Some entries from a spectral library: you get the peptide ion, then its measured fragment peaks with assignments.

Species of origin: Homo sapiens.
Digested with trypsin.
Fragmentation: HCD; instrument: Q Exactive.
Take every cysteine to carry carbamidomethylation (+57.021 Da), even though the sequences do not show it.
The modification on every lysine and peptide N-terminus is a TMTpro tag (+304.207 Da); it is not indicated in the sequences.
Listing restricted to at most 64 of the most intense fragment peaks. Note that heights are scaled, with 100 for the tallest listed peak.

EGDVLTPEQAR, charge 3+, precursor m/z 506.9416
101.071|2.8 <Q immonium>;
102.055|2.0 <E immonium>;
104.071|2.5;
110.072|1.7;
112.087|2.6 <R-NH3 immonium>;
115.087|2.5;
116.071|2.2;
120.081|4.3;
136.076|1.9;
143.118|4.1;
152.107|2.4;
155.082|1.6;
158.093|6.7 <y1-NH3>;
167.093|2.1;
175.119|16.9 <y1>;
181.097|2.6 <internal-TP-H2O>;
185.092|2.1;
187.144|1.7 <internal-LT-CO>;
199.108|8.6 <internal-TP>;
200.103|1.7 <internal-QA>;
209.092|2.0 <internal-PE-H2O>;
215.139|2.8 <internal-LT>;
217.119|3.4;
227.103|8.3 <internal-PE>;
229.130|2.5 <y2-NH3>;
230.170|3.5;
240.098|2.4 <internal-EQ-H2O>;
246.156|3.8 <y2>;
258.109|1.8 <internal-EQ>;
300.659|11.6 <y5^2+>;
305.214|3.6 <whole tag>;
321.209|5.6;
323.225|2.3;
339.177|2.6;
340.162|2.6;
355.161|7.7 <internal-PEQ>;
357.188|3.5 <y3-NH3>;
374.215|15.3 <y3>;
426.199|2.4 <internal-PEQA>;
430.229|2.3;
434.257|8.3 <b1>;
450.246|4.1;
451.320|3.3;
485.248|2.2 <y4-H2O>;
491.279|5.7 <b2>;
503.258|16.9 <y4>;
534.321|2.2;
565.273|1.8;
583.283|4.7 <y5-NH3>;
600.310|52.0 <y5>;
605.303|5.2;
606.306|100.0 <b3>;
657.332|9.0;
677.380|7.0 <a4>;
678.365|1.8;
701.360|13.7 <y6>;
704.373|2.2;
705.374|35.2 <b4>;
711.342|2.1;
749.395|1.7;
790.463|1.7 <a5>;
796.431|3.6 <y7-H2O>;
814.442|4.6 <y7>;
818.460|5.8 <b5>
Confidence: secure, 99%

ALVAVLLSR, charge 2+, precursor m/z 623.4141
102.055|6.0;
110.072|16.0;
112.087|3.7 <R-NH3 immonium>;
116.071|3.3;
119.086|4.2;
120.081|17.9;
123.081|4.7;
136.076|12.5;
143.118|3.4;
158.092|6.0 <y1-NH3>;
159.092|7.4;
175.119|27.1 <y1>;
201.123|3.5;
213.087|4.2;
215.139|3.6;
230.170|4.0;
233.180|6.4;
234.112|6.7;
243.111|4.1;
245.124|6.1 <y2-NH3>;
257.669|10.8;
272.172|3.4;
284.197|4.8 <internal-LVA>;
305.214|8.7 <whole tag>;
321.130|7.0;
321.209|5.1;
325.162|3.7;
326.198|4.5;
348.256|4.1 <a1>;
373.212|3.9;
376.252|11.1 <b1>;
381.174|5.4;
397.709|6.7;
399.273|3.6;
427.268|4.6;
445.272|7.4;
451.320|14.3;
456.214|4.3;
474.228|6.9;
486.229|4.7;
488.318|3.3 <y4>;
489.336|6.6 <b2>;
498.305|6.4;
530.245|13.8;
542.325|3.6;
551.093|8.9;
561.115|4.4;
588.404|9.1 <b3>;
597.373|5.5;
605.104|6.4;
605.292|4.5;
659.441|19.2 <b4>;
710.459|3.4;
757.495|4.2 <y7>;
758.509|12.9 <b5>;
870.577|4.7 <y8>;
877.514|3.6;
1013.645|5.7;
1066.672|4.2;
1067.661|9.5;
1084.685|100.0;
1090.704|6.1;
1091.704|8.6;
1112.682|5.6
Confidence: secure, 99%

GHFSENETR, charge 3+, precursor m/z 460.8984
101.071|2.4;
102.055|11.3 <E immonium>;
103.055|3.3;
110.072|100.0 <H immonium>;
112.087|8.7 <R-NH3 immonium>;
113.071|3.8;
115.087|10.2;
116.071|8.5;
120.081|85.8 <F immonium>;
136.076|9.2;
143.081|3.2;
153.066|2.2;
155.081|2.6;
157.109|2.8 <y1-H2O>;
158.092|9.2 <y1-NH3>;
161.483|3.1;
167.093|3.2;
175.119|32.8 <y1>;
195.088|2.9;
199.071|3.1 <internal-SE-H2O>;
207.113|2.8 <internal-FS-CO>;
207.643|4.0;
216.098|2.3 <internal-EN-CO>;
217.082|3.5 <internal-SE>;
226.082|5.3 <internal-EN-H2O>;
230.170|4.4;
233.181|2.5;
235.107|2.6 <internal-FS>;
236.154|27.2;
237.134|5.6;
244.093|4.7 <internal-EN>;
250.151|13.3 <b2^2+>;
259.140|8.5 <y2-NH3>;
269.125|2.9;
274.188|2.6;
276.167|19.6 <y2>;
285.135|3.1 <internal-HF>;
304.161|3.5;
305.214|13.8 <whole tag>;
309.687|3.2;
322.241|3.9;
323.225|6.9;
334.241|5.2 <a1>;
336.202|2.3;
358.197|2.8 <b4-H2O^2+>;
362.236|48.3 <b1>;
376.251|3.4;
385.256|4.5;
388.288|3.3;
408.670|2.2;
434.257|3.5;
444.289|2.5;
451.320|4.7;
471.300|16.7 <a2>;
480.766|5.5;
499.295|27.1 <b2>;
502.226|4.0 <y4-NH3>;
508.343|5.9;
519.252|9.7 <y4>;
533.761|2.3;
595.373|2.8;
648.290|7.2 <y5>;
735.328|22.1 <y6>;
882.398|7.8 <y7>
Confidence: secure, 99%

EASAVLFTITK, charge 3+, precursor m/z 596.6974
101.072|4.3;
102.055|3.5 <E immonium>;
103.055|4.2;
110.072|4.9;
120.081|80.2 <F immonium>;
136.076|13.4;
143.118|21.4;
159.092|5.4;
167.093|5.9;
175.119|10.5;
187.144|15.7 <internal-TI-CO>;
215.139|5.2 <internal-TI>;
221.128|3.6 <internal-FT-CO>;
230.171|13.8;
231.113|9.5 <internal-FT-H2O>;
232.177|2.9;
233.165|5.9 <internal-LF-CO>;
233.180|4.9;
249.124|5.6 <internal-FT>;
261.160|3.2 <internal-LF>;
287.662|3.8;
290.186|5.0;
297.181|3.8;
305.215|14.5 <whole tag>;
321.210|4.5;
323.181|5.3;
323.225|3.5;
332.185|3.3;
344.197|12.1;
376.252|3.9;
381.720|5.8;
388.288|6.2;
399.331|4.0;
403.333|4.1;
404.337|29.0;
418.299|6.8;
434.257|11.0 <b1>;
450.318|3.3;
451.321|53.2 <y1>;
505.294|7.4 <b2>;
508.342|4.5;
551.366|4.6;
552.368|76.5 <y2>;
564.405|3.5;
574.316|11.4 <b3-H2O>;
592.327|23.9 <b3>;
606.322|3.1;
635.370|11.3 <a4>;
636.328|2.9;
645.353|11.0 <b4-H2O>;
649.383|6.2;
661.402|3.6;
662.357|6.5;
663.364|100.0 <b4>;
665.452|15.6 <y3>;
734.437|8.4 <a5>;
761.432|5.6;
762.432|96.3 <b5>;
766.502|9.7 <y4>;
872.548|3.7;
875.516|26.7 <b6>;
896.557|3.3;
913.571|3.0 <y5>;
1105.621|4.0 <b8-H2O>
Confidence: secure, 99%

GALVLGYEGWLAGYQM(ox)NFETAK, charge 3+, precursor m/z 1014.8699
101.071|15.7 <Q immonium>;
120.081|44.5 <F immonium>;
136.076|72.7 <Y immonium>;
159.092|95.4 <W immonium>;
169.097|5.3;
186.088|5.3;
193.097|17.4 <internal-GY-CO>;
195.077|5.8;
205.097|7.5;
221.092|12.3 <internal-GY>;
222.124|7.4;
230.170|13.2;
233.181|5.8;
244.108|11.5 <internal-GW>;
259.075|6.0;
262.086|6.6 <internal-M(ox)N>;
282.181|7.3;
292.129|7.4 <internal-YQ>;
293.113|7.0 <internal-YE>;
304.130|6.0;
305.214|14.4 <whole tag>;
333.156|13.7;
349.152|5.5 <internal-GYQ>;
350.135|9.0 <internal-GYE>;
362.236|8.4 <b1>;
373.118|6.9;
375.203|25.1;
379.758|10.8;
388.288|9.0;
399.232|6.0;
403.198|29.2;
407.156|5.7 <internal-GYEG>;
408.270|18.0;
433.274|24.9 <b2>;
451.320|69.8 <y1>;
472.766|5.4;
489.801|8.1;
518.364|5.8 <a3>;
522.358|38.0 <y2>;
546.358|56.8 <b3>;
580.363|9.2;
617.431|10.1 <a4>;
623.405|41.1 <y3>;
645.426|100.0 <b4>;
657.396|5.3;
675.872|6.2;
684.372|16.3;
695.389|6.7;
734.438|8.1 <y4-H2O>;
752.448|29.1 <y4>;
758.510|56.7 <b5>;
797.456|27.6;
810.418|6.8;
815.532|71.2 <b6>;
899.516|11.9 <y5>;
925.445|6.5;
950.602|11.2 <a7>;
978.597|18.3 <b7>;
1096.598|9.9 <y7-CH4SO>;
1107.639|19.8 <b8>;
1164.659|48.3 <b9>;
1322.744|10.2 <a10>;
1350.740|6.5 <b10>;
1463.831|5.2 <b11>
Confidence: secure, 99%

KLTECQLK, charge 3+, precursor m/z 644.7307
101.071|23.2 <Q immonium>;
102.056|13.8 <E immonium>;
104.071|8.7;
110.072|13.4;
112.087|7.9;
120.081|37.3;
136.076|27.2;
141.102|8.6;
143.118|17.7;
158.092|12.3;
167.093|22.0;
175.119|22.9;
179.170|9.5;
186.088|7.7;
193.097|31.0;
204.134|8.1;
211.145|7.8;
214.155|14.3;
224.115|21.7;
230.170|56.8;
231.134|13.4;
232.177|10.3;
233.181|31.5;
242.150|9.9;
261.156|11.1;
289.097|10.5;
305.215|63.2 <whole tag>;
321.210|18.5;
322.213|18.7;
324.218|8.5;
340.165|7.9;
355.265|10.8;
369.262|15.8 <b1^2+>;
388.289|35.8;
451.320|100.0 <y1>;
476.330|12.3 <b3^2+>;
540.850|10.5 <b4^2+>;
564.405|34.0 <y2>;
568.325|8.7;
576.383|8.4;
577.381|8.8;
581.395|8.0;
582.399|9.6;
606.866|7.6;
620.865|12.0 <b5^2+>;
670.897|12.4;
684.895|17.9 <b6^2+>;
692.462|10.1 <y3>;
737.519|11.9 <b1>;
814.490|8.0;
852.496|20.6 <y4>;
886.027|12.2;
886.526|23.7;
888.530|19.2;
1082.586|13.4 <y6>;
1195.670|12.8 <y7>;
1547.890|7.7;
1609.903|12.6;
1611.902|28.3;
1615.927|13.2;
1617.930|15.0;
1619.932|21.8;
1621.941|23.5;
1623.946|17.0
Confidence: secure, 99%